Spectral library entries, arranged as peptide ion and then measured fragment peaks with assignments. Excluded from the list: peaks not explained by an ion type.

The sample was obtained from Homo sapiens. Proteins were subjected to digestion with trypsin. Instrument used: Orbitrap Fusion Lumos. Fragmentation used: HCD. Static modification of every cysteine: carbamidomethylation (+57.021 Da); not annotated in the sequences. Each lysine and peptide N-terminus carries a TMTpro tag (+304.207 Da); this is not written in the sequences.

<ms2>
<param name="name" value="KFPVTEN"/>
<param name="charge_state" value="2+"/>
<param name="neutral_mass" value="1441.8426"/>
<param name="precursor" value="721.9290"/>
<mz>540.857 713.416 655.903 591.381 737.517 884.585 706.340 559.272 305.214 712.924 646.897 856.591 363.151 1080.707</mz>
<I>100 86 61 46 33 25 23 21 15 15 10 10 9 9</I>
<label>"b4++" "precursor-NH3++" "b6++" "b5++" "b1+" "b2+" "y6+" "y5+" "intact tag" "precursor-H2O++" "b6-H2O++" "a2+" "y3+" "b4+"</label>
</ms2>
Confidence: fairly high, 90%

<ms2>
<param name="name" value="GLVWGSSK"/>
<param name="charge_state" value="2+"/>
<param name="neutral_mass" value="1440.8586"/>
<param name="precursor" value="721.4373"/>
<mz>574.389 868.485 682.406 475.320 760.467 451.320 967.553 362.236 538.352 625.384 305.214 447.325 817.490 904.521 732.473 546.393 991.554 712.431 1080.637 973.542 886.510</mz>
<I>100 95 75 65 38 32 31 29 22 21 19 18 18 17 16 15 12 10 9 6 4</I>
<label>"b3+" "y5+" "y4+" "b2+" "b4+" "y1+" "y6+" "b1+" "y2+" "y3+" "intact tag" "a2+" "b5+" "b6+" "a4+" "a3+" "b7+" "precursor-H2O++" "y7+" "b7-H2O+" "b6-H2O+"</label>
</ms2>
Confidence: high, 99%

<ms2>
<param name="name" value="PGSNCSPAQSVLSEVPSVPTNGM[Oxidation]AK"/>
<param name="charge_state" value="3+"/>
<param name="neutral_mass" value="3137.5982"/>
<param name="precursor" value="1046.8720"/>
<mz>907.427 297.156 1075.516 662.416 1203.574 820.395 1389.674 522.357 1502.760 1290.607 451.320 660.365 1718.833 1817.900 1272.596 889.415 384.188 1371.668 546.322 1372.652</mz>
<I>100 33 32 31 22 20 18 14 11 11 10 10 9 9 9 8 7 5 4 4</I>
<label>"b6+" "int(PAQ)" "b8+" "y4-CH4SO+" "b9+" "b5+" "b11+" "y2+" "b12+" "b10+" "y1+" "b4+" "b14+" "b15+" "b10-H2O+" "b6-H2O+" "int(SPAQ)" "b11-H2O+" "b3+" "b11-NH3+"</label>
</ms2>
Confidence: fairly high, 95%

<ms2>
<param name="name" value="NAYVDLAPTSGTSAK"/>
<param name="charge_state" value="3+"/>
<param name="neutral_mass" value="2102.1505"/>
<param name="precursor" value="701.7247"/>
<mz>867.453 1051.574 653.359 980.537 522.358 451.320 609.390 490.295 136.076 767.459 710.436 854.491 752.427 526.798 171.113 1034.578 215.103 517.794 955.536 749.450 419.258 181.097 952.545 199.108 836.483</mz>
<I>100 62 44 39 30 30 26 24 20 18 18 17 16 16 15 12 8 8 8 7 7 6 6 6 6</I>
<label>"b5+" "b7+" "b3+" "b6+" "y2+" "y1+" "y3+" "b2+" "immonium Y" "y5+" "y4+" "y6+" "b4+" "y8++" "int(PT-CO)" "y8-H2O+" "int(VD)" "y8-H2O++" "y7+" "y5-H2O+" "b1+" "int(PT-H2O)" "a6+" "int(PT)" "y6-H2O+"</label>
</ms2>
Confidence: high, 99%